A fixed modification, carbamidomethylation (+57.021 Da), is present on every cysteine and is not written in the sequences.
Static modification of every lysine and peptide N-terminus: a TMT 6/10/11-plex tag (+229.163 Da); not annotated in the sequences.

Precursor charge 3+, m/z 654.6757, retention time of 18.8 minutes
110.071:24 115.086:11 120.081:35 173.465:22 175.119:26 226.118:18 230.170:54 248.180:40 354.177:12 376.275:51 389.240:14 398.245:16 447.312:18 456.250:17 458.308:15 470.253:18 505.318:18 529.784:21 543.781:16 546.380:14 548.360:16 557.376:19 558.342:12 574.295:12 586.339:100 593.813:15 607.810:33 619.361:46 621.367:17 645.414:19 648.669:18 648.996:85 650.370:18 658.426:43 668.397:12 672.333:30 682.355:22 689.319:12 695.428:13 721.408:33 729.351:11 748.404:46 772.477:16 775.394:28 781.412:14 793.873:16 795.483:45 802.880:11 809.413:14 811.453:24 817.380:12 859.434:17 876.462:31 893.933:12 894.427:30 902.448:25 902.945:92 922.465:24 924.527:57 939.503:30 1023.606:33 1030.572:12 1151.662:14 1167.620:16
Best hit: DRYQFFQENEK [near certain, 99%]
Formula: C83[13C]8H134N20[15N]2O26 | Matched intensity: 36% | Bond coverage: 7 of 10 | Protein: Small ribosomal subunit protein uS10m (CTHT_0022500, G0S4E2) | Residues the ladder does not order: R2-F5
Peak assignments: 120.081: Imm-F, 230.170: intact tag, 376.275: y1, 470.253: b5 2+, 505.318: y2, 543.781: b6 2+, 607.810: b7 2+, 619.361: y3, 648.669: precursor-H2O 3+, 648.996: precursor-NH3 3+, 672.333: b8 2+, 729.351: b9 2+, 748.404: y4, 775.394: b4-NH3, 793.873: b10 2+, 809.413: y10 2+, 859.434: y5-NH3, 876.462: y5, 922.465: b5-NH3
Probable co-eluting peptide: TATFAPGDVNDPTAK (3+), giving 447.312: y2, 548.360: y3, 645.414: y4, 650.370: b4, 721.408: b5

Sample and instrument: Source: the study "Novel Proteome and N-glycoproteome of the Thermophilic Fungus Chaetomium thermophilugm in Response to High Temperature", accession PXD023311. The sample under study is from Thermochaetoides thermophila. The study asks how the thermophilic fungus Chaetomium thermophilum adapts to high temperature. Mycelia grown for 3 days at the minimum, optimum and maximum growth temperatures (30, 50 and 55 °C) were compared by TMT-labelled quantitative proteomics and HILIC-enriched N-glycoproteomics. Conditions of this sample: strain: CGMCC 3.17990; material: mycelium; medium: CCM medium; time: 3 days growth; temperature: 30, 50 and 55 °C mixed in one TMT set; fraction: 15. Proteins were proteolysed with trypsin. The spectra come from Q Exactive Plus, and fragmentation was by HCD.